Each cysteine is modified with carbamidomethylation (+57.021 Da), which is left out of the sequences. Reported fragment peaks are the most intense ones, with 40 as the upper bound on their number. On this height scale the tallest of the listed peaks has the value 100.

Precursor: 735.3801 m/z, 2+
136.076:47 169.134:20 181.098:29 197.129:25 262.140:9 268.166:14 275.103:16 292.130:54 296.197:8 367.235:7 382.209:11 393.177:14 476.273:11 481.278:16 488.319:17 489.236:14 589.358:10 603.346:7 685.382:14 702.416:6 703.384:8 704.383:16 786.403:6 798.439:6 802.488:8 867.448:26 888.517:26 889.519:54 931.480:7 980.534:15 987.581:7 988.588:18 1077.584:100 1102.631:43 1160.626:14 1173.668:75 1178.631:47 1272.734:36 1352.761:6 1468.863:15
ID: YQTPLYDLTIDK
P(correct): 99%
PTMs: none
Precursor mass error: +0.5 ppm
Matched intensity: 45%
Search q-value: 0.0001
Order not shown by the fragments: Y1-Q2, T9-I10, D11-K12
Marked peaks:
136.076 47 immonium Y
169.134 20 n/a
181.098 29 n/a
197.129 25 n/a
262.140 9 y(2)
268.166 14 n/a
275.103 16 b(2)-NH3
292.130 54 b(2)
296.197 8 n/a
367.235 7 n/a
382.209 11 n/a
393.177 14 b(3)
476.273 11 y(4)
481.278 16 n/a
488.319 17 n/a
489.236 14 internal PLYD
589.358 10 y(5)
603.346 7 n/a
685.382 14 n/a
702.416 6 n/a
703.384 8 n/a
704.383 16 y(6)
786.403 6 n/a
798.439 6 n/a
802.488 8 n/a
867.448 26 y(7)
888.517 26 n/a
889.519 54 n/a
931.480 7 n/a
980.534 15 y(8)
987.581 7 n/a
988.588 18 n/a
1077.584 100 y(9)
1102.631 43 n/a
1160.626 14 y(10)-H2O
1173.668 75 n/a
1178.631 47 y(10)
1272.734 36 n/a
1352.761 6 n/a
1468.863 15 n/a

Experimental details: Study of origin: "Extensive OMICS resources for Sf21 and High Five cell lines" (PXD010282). The study's record names Spodoptera frugiperda and Trichoplusia ni. Sample details: strain: High Five; material: cells; extract: tryptic peptides, high pH reversed-phase prefractionated; method: MaxQuant Andromeda peak list, HCD FTMS. Protein cleavage by trypsin. Charge deconvolution was applied to those fragments whose charge was readable.